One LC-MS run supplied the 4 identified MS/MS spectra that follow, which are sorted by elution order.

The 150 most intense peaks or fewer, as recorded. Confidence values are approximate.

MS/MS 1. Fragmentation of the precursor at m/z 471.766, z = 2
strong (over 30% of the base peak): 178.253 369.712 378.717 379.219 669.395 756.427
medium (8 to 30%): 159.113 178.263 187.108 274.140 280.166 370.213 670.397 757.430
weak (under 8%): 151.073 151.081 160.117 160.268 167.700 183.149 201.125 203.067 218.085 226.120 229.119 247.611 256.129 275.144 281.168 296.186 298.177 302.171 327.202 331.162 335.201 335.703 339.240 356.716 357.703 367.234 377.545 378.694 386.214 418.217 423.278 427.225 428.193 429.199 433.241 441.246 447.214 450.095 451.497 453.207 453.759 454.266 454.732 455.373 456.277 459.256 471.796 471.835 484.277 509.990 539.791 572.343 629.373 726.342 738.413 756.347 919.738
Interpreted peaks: b7 = 756.427, b7^2 = 378.717, b7-H2O^2 = 369.712, b6 = 669.395, b7^2 isotope = 379.219, b7 isotope = 757.430, y3 = 274.140, y2 = 187.108, b7-H2O^2 isotope = 370.213, b6 isotope = 670.397, b6^2 = 335.201, b4-H2O = 441.246, y5 = 484.277, int(KLP) = 339.240, b5 = 572.343, y6-NH3^2 = 298.177, b6^2 isotope = 335.703, b3 = 331.162, b2 = 203.067, y3 isotope = 275.144, y3-H2O = 256.129, b4 = 459.256, b7-H2O = 738.413
Sequence: DSKKLPSPA
Estimated confidence: 0.95
Not ruled out: none close
Matched intensity: 73%

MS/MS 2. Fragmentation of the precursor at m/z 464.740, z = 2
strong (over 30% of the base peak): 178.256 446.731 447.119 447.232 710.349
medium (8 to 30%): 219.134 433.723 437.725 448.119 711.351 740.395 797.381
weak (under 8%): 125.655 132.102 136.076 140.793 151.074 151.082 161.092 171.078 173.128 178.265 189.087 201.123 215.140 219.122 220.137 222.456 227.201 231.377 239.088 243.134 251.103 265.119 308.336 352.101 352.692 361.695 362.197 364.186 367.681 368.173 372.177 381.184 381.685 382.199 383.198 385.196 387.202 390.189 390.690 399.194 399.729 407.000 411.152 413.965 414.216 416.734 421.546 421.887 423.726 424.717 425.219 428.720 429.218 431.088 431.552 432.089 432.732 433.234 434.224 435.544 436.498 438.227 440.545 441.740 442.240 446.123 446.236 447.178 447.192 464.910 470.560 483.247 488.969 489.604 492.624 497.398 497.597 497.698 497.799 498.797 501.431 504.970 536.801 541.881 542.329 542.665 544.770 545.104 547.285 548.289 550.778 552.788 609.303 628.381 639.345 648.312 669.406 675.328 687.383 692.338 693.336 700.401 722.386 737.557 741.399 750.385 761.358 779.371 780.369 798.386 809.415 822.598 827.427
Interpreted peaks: b6 = 710.349, y6 = 740.395, b7 = 797.381, y2 = 219.134, b6 isotope = 711.351, b7 isotope = 798.386, b7-H2O^2 = 390.189, y6-H2O^2 = 361.695, b7^2 = 399.194, b2 = 189.087, y6 isotope = 741.399, b4 = 446.236, b5 = 547.285, y6-H2O = 722.386, a2 = 161.092, b7-H2O = 779.371, y5 = 639.345, y2-H2O = 201.123, y3 = 382.199, y4 = 483.247, y7 = 827.427, b7-H2O isotope = 780.369, b7-H2O^2 isotope = 390.690, y2 isotope = 220.137, b6-H2O = 692.338, y7-H2O = 809.415, b5 isotope = 548.289, y7^2 = 414.216, y6-H2O^2 isotope = 362.197, b6-H2O isotope = 693.336, imm Y = 136.076, b2-H2O = 171.078, y3-H2O = 364.186, y1 = 132.102
Sequence: TSTRTYSL
Estimated confidence: 0.99
Not ruled out: none close
Matched intensity: 30%

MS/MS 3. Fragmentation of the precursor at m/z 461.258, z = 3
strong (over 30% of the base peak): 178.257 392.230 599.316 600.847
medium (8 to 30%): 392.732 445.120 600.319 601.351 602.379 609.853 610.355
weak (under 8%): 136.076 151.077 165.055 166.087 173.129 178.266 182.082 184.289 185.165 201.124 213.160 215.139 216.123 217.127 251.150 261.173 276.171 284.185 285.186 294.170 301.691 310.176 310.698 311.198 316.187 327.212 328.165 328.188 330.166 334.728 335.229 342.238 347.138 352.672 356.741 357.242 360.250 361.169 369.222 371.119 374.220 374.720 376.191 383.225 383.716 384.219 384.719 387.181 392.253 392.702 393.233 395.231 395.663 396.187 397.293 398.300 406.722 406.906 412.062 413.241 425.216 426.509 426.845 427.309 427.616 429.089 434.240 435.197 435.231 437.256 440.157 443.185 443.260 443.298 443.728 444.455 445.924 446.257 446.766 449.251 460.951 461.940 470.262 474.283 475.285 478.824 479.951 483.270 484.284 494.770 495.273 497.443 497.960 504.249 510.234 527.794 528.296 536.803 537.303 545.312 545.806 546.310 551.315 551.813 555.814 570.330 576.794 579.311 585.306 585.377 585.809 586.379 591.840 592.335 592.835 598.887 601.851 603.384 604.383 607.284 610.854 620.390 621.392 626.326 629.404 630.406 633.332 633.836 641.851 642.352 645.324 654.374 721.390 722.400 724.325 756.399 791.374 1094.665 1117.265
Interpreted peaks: y6^2 = 392.230, b5 = 599.316, b10^2 = 600.847, y6^2 isotope = 392.732, b10^2 isotope = 601.351, b5 isotope = 600.319, y1 = 182.082, y6-NH3^2 = 383.716, y8^2 = 527.794, b10^2 2nd isotope = 601.851, y6^2 2nd isotope = 393.233, int(GRLF) = 474.283, y6-NH3^2 isotope = 384.219, y8^2 isotope = 528.296, y9^2 isotope = 585.809, y9^2 = 585.306, imm Y = 136.076, b9^2 = 536.803, a2 = 185.165, y10^2 = 641.851, b3 = 328.188, b10-NH3^2 = 592.335, b7^2 = 406.722, int(GRLF) isotope = 475.285, y6-NH3^2 2nd isotope = 384.719, y2 = 310.176, b10-NH3^2 isotope = 592.835, y9-NH3^2 = 576.794, y10-NH3^2 = 633.332, y4 = 570.330, b9^2 isotope = 537.303, b10-H2O^2 = 591.840, y10-NH3^2 isotope = 633.836, b2 = 213.160, y10^2 isotope = 642.352, int(FK) = 276.171, b4 = 484.284, int(GRL) = 327.212
Sequence: VIDRDGRLFKY
Estimated confidence: 0.99
Not ruled out: none close
Matched intensity: 61%

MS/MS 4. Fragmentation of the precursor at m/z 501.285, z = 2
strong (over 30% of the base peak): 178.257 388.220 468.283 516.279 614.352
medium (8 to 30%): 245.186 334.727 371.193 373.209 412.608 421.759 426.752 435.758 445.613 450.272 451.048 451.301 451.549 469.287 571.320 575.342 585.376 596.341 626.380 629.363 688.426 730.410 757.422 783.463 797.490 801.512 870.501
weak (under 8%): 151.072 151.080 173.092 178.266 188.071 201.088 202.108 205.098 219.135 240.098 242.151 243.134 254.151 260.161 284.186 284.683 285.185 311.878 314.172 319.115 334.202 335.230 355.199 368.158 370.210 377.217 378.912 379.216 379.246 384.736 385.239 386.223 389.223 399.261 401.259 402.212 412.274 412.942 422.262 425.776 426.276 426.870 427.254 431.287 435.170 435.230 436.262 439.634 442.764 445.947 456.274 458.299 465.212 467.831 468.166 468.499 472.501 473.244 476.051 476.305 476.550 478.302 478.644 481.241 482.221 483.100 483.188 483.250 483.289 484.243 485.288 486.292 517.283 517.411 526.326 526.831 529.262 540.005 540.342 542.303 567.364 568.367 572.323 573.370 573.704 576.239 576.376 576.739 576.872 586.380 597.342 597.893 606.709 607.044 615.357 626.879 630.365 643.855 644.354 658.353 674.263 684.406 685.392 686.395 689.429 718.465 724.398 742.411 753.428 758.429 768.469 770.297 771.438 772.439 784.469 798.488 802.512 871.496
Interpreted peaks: y4 = 516.279, b5-H2O = 468.283, y3 = 388.220, b6 = 614.352, b6-H2O = 596.341, y5 = 629.363, y3-NH3 = 371.193, b5-H2O isotope = 469.287, b4 = 373.209, y6 = 730.410, y3-H2O = 370.210, b6 isotope = 615.357, y4 isotope = 517.283, y2 = 260.161, b7 = 742.411, b5 = 486.292, y3 isotope = 389.223, b3-H2O = 254.151, a5 = 458.299, b6-H2O isotope = 597.342, y2-H2O = 242.151, y2-NH3 = 243.134, b4-H2O = 355.199, y5 isotope = 630.365, b7-H2O = 724.398
Sequence: ASITLQQQL
Estimated confidence: 0.99
Not ruled out: none close
Matched intensity: 31%

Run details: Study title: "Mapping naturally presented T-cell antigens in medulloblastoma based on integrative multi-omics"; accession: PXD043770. Sample origin: Homo sapiens. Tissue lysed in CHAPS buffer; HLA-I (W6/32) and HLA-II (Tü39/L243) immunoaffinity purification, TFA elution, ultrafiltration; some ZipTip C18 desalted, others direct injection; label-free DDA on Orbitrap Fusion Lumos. Sample conditions: material: brain tumor tissue; clinical group: medulloblastoma; extract: HLA class I immunoprecipitation (W6/32). Digestion protocol: none (no protease). Spectra were recorded on Orbitrap Fusion Lumos using CID fragmentation.